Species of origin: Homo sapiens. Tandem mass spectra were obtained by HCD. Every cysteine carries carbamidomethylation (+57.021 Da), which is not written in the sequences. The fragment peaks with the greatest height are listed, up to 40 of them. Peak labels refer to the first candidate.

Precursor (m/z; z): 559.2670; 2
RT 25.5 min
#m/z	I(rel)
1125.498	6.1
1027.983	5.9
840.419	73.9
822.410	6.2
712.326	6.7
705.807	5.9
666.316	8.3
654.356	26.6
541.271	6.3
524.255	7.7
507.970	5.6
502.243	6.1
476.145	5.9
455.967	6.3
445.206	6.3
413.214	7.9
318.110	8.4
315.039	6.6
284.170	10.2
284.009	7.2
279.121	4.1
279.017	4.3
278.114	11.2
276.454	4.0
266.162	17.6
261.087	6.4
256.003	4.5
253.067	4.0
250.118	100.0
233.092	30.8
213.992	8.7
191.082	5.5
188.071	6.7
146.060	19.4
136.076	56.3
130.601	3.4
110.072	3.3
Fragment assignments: 284.170: y2, 413.214: y3, 541.271: y4, 654.356: y5, 840.419: y7, 502.243: y8++, 278.114: b2, 266.162: y2-H2O, 822.410: y7-H2O, 261.087: b2-NH3, 318.110: b3-NH3, 250.118: a2, 110.072: imm(H), 136.076: imm(Y)
Likeliest peptide: NYGELQEHK
How sure: confident
Elemental formula: C48H72N14O17
Precursor mass error: -0.5 ppm
Taxon: Homo sapiens
Observed mass: 1116.519 Da
Stretches of unproven order: G3-E4, H8-K9